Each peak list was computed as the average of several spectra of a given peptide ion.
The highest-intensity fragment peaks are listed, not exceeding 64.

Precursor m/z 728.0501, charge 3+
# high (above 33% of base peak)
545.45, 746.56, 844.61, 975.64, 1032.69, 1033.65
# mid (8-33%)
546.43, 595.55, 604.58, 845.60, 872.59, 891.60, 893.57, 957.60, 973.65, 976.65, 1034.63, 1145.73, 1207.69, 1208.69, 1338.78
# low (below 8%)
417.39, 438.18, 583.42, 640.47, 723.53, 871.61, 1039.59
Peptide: HIPVIDGTGM[+15.9949]LGMVSIGDVVR (confidence 90%)
Chemical formula: C94H160N26O29S2; Share of listed intensity explained: 83%; Order not shown by the fragments: H1-T8, G9-M10, V14-I16, G17-R21
Fragment annotation: [(844.61, "y8"), (1032.69, "y10"), (545.45, "y5"), (1033.65, "y10 M+1"), (975.64, "y9"), (845.60, "y8 M+1"), (604.58, "b12++"), (1207.69, "b12"), (1145.73, "y11"), (546.43, "y5 M+1"), (976.65, "y9 M+1"), (872.59, "b9-H2O"), (1338.78, "b13"), (957.60, "y9-H2O or y19-H2O++"), (1208.69, "b12 M+1"), (595.55, "b12-H2O++"), (640.47, "y6-H2O"), (417.39, "b8++")]

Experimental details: The sample originates from Zea mays. MS2 fragmentation method: HCD. Fragment masses are of low resolution, good to about 0.5 m/z.